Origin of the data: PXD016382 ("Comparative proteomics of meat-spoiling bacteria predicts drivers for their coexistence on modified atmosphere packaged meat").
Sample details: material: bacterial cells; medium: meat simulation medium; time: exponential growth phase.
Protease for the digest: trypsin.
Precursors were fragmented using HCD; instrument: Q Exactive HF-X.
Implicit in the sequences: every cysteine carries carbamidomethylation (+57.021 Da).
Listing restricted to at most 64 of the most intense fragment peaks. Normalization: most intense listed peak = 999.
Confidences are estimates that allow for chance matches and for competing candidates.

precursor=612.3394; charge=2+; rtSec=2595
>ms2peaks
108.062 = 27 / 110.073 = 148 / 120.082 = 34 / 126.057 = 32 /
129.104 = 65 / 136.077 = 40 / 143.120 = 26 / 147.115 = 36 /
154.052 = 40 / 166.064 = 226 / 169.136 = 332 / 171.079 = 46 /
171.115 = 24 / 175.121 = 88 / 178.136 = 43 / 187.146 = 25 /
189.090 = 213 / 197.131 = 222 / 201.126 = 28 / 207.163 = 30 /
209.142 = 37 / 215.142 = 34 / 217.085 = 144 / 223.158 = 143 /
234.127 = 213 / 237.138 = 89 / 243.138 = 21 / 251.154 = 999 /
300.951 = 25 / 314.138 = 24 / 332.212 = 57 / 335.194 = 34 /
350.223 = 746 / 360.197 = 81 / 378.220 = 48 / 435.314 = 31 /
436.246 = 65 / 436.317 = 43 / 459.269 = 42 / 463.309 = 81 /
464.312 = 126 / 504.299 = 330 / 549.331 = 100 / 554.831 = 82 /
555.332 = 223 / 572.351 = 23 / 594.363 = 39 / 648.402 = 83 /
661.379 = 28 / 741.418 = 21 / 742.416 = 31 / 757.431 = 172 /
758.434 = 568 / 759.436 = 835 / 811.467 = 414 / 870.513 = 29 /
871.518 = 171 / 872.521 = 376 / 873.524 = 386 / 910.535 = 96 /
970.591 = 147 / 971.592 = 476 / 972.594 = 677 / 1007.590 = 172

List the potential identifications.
{"SEPVYVLTSTK": "firm"}

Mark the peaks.
811.47 = y7, 504.30 = y9++, 189.09 = a2, 1007.59 = y9, 217.09 = b2, 549.33 = y5, 910.54 = y8, 648.40 = y6, 129.10 = y1-H2O, 436.25 = y4, 136.08 = immonium Y, 147.12 = y1, 335.19 = y3, 314.14 = b3

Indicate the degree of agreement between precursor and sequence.
The computed m/z is 612.3295; the error is therefore +16.1 ppm.

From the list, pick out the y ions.
y1, y3, y4, y5, y6, y7, y8 and y9.

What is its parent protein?
YxeA family protein (MX635_03160, A0AAW8R7R4, Carnobacterium divergens), residues 37 to 47; the same sequence is also encoded elsewhere (other genes: 1).